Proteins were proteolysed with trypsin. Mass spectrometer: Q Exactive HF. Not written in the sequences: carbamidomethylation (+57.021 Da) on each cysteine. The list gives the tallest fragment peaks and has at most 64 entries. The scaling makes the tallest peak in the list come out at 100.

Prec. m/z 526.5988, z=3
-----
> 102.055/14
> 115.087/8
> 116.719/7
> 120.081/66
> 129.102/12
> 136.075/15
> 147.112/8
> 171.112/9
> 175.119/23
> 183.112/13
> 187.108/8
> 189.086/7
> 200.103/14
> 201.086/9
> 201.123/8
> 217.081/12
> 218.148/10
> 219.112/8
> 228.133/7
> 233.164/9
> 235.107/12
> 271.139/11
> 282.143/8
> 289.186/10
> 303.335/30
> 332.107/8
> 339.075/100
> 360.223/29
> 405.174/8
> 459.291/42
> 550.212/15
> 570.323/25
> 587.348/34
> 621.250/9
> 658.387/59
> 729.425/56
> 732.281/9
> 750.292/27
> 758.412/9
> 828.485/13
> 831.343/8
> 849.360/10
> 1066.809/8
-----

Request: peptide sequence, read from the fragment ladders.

Since the precursor at m/z 526.5988 has charge 3+, its neutral mass is 1576.775 Da.

y ions in order from the C-terminus, measured from water plus a proton (19.018):
y1 147.112: +128.094 = K
y2 218.148: +71.036 = A
y3 289.186: +71.038 = A
y4 360.223: +71.037 = A
y5 459.291: +99.068 = V
y6 587.348: +128.057 = Q
y7 658.387: +71.039 = A
y8 729.425: +71.038 = A
y9 828.485: +99.060 = V
Delta (MH+ - last y): 749.30 = a gap (residues unknown)

Start at 1.007 (a proton) and follow the b series from the N-terminus:
b2 217.081: +216.074 = a gap, perhaps D + T, or E + S
b3 332.107: +115.026 = D
b5 550.212: +218.105 = a gap, perhaps A + F
b6 621.250: +71.038 = A
b7 750.292: +129.042 = E
b8 849.360: +99.068 = V

Combined: [216.074 Da]D[218.105 Da]AEVAAQVAAAK. These steps give only the mass of each gap.

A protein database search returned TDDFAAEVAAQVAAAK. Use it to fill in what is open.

216.074 Da is TD, whose residues add up to 216.075.
218.105 Da is FA, whose residues add up to 218.106.
Total: 1576.773 Da calculated, 1576.775 Da from the precursor.

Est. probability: 99%
Peak annotations: 102.06 (imm. E), 120.08 (imm. F), 129.10 (y1-18), 147.11 (y1), 171.11 (internal-VA), 189.09 (a2), 200.10 (internal-AQ), 201.09 (internal-AE), 201.12 (y2-17), 217.08 (b2), 218.15 (y2), 219.11 (internal-FA), 228.13 (internal-QV), 271.14 (internal-AAQ), 289.19 (y3), 332.11 (b3), 360.22 (y4), 405.17 (internal-DFAA), 459.29 (y5), 550.21 (b5), 570.32 (y6-17), 587.35 (y6), 621.25 (b6), 658.39 (y7), 729.43 (y8), 732.28 (b7-18), 750.29 (b7), 828.49 (y9), 831.34 (b8-18), 849.36 (b8)